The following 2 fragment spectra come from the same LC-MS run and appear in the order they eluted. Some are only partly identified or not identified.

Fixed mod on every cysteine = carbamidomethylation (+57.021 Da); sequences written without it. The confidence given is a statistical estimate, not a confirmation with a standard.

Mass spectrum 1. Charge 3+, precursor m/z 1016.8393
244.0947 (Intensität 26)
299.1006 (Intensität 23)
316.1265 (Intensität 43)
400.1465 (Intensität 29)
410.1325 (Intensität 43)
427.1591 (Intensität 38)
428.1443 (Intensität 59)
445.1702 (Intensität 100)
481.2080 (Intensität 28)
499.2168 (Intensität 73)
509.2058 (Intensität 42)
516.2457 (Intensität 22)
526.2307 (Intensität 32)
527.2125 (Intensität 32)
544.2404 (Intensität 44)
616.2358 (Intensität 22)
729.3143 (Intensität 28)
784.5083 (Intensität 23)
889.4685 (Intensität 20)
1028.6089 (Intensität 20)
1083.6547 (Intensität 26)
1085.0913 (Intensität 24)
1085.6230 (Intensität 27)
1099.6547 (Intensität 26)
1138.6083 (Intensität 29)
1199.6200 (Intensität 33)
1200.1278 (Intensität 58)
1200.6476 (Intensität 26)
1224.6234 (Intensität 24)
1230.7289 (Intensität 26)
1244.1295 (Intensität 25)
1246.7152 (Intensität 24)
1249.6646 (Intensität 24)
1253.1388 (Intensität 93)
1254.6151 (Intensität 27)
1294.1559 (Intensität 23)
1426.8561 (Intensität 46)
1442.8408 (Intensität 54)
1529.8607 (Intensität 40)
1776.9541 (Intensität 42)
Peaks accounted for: {"y7": 784.5083, "y10 +AVE": 1083.6547, "y11 +F": 1230.7289, "y13 +P[Oxidation]V": 1442.8408, "y14 +S": 1529.8607, "y16 +SC": 1776.9541, "y22^2": 1138.6083, "y24^2 +GD": 1224.6234, "y25^2 +G": 1253.1388, "b4": 316.1265, "b5 +E": 445.1702, "b6 +V": 544.2404, "y25-18^2": 1244.1295, "y26-17^2": 1294.1559, "b4-17": 299.1006, "b5-18": 427.1591, "b5-17": 428.1443, "b6-18": 526.2307, "b6-17": 527.2125, "a6": 516.2457, "internal-NE": 244.0947}
First choice: SGGNEVGGDGGSGQISCSP[Oxidation]VFAVERPIALSK (very low) / SGGNEVGGDGGSGQISCSPVFAVERP[Oxidation]IALSK (very low)
Positional isomers that this scan does not fully resolve.

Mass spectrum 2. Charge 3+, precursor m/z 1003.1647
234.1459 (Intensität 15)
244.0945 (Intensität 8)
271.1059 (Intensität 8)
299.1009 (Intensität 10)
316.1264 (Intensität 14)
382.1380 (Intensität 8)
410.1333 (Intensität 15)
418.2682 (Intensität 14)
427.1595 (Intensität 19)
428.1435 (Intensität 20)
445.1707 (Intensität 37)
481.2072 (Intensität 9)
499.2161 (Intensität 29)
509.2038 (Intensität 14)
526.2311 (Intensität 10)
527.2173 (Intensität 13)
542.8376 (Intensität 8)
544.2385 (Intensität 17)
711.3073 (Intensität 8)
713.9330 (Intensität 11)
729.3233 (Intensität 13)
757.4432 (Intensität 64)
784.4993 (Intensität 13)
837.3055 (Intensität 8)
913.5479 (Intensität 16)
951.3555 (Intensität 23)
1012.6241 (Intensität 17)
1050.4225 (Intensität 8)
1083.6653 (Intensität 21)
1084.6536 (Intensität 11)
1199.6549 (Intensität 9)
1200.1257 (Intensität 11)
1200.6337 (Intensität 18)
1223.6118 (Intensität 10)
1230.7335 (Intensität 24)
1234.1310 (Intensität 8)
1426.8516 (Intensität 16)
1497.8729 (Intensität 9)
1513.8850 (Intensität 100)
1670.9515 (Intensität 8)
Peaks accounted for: {"y2 +SK": 234.1459, "y4 +AL": 418.2682, "y7 +RPI": 784.4993, "y8 +E": 913.5479, "y9 +V": 1012.6241, "y10 +A": 1083.6653, "y11 +F": 1230.7335, "y13 +PV": 1426.8516, "y13^2": 713.9330, "y14 +S": 1513.8850, "y14^2": 757.4432, "b4": 316.1264, "b5 +E": 445.1707, "b4-17": 299.1009, "b5-18": 427.1595, "b5-17": 428.1435, "internal-NE": 244.0945}
First choice: SGGNEAGGDGGSGQISCSPVFAVERPIALSK at M+3 (low) / SGGNEAGGDGGSGQISCSPVFAVERPIAISK at M+3 (low)
Mass alone cannot separate the I and L versions.

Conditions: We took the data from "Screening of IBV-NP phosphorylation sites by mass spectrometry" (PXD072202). Species in the dataset: Influenza B virus and Influenza B virus (B/Yamanashi/61/2008). The study asks how the cellular phosphatase PPM1G regulates influenza virus nucleoprotein (NP) phosphorylation, polymerization and degradation during viral replication. This dataset is a single in-gel digest run used to map phosphorylation sites on influenza B virus NP. Gel band excised, destained, reduced with DTT, alkylated with iodoacetamide, digested overnight with trypsin; peptides extracted with 50% acetonitrile/0.5% formic acid, dried, redissolved in 0.1% formic acid; analysed on a Q Exactive. Sample details: strain: B/Yamanashi/61/2008; extract: in-gel tryptic digest. The proteins were cleaved with trypsin. Spectra were acquired on Q Exactive.